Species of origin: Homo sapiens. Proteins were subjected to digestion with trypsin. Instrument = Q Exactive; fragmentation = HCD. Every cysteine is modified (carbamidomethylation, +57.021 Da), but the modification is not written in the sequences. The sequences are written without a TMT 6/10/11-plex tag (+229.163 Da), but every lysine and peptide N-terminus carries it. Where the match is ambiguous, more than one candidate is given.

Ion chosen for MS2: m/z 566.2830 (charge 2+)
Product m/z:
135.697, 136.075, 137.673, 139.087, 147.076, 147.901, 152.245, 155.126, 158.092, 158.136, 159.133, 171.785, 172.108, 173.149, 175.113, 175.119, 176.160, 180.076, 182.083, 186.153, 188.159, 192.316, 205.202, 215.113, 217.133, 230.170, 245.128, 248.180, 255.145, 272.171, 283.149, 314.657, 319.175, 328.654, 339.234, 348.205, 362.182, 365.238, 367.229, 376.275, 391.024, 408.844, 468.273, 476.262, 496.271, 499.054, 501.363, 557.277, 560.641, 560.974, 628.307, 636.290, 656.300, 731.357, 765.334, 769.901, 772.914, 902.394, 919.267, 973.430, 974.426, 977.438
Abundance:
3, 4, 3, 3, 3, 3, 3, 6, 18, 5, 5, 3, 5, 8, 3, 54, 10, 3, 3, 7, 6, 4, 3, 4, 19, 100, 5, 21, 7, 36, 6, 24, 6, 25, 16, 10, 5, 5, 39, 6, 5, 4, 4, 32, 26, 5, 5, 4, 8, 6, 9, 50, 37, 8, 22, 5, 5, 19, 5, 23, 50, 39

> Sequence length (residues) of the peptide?
The peptide has 7 residues.

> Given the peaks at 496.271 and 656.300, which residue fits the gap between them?
For a gap of 160.029, the match is cysteine (C) with carbamidomethylation, with residue mass 160.031.

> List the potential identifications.
HECPFGR
Confidence: probable, 90%

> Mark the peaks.
mz,ion
158.09,y1-17
175.12,y1
215.11,y2-17
230.17,whole tag
339.23,a1
362.18,y3-17
367.23,b1
468.27,a2
476.26,y4
496.27,b2
557.28,parent-18^2
628.31,a3
636.29,y5
656.30,b3
765.33,y6

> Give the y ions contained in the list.
y1, y4, y5 and y6.

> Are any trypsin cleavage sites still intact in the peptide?
Count: 0.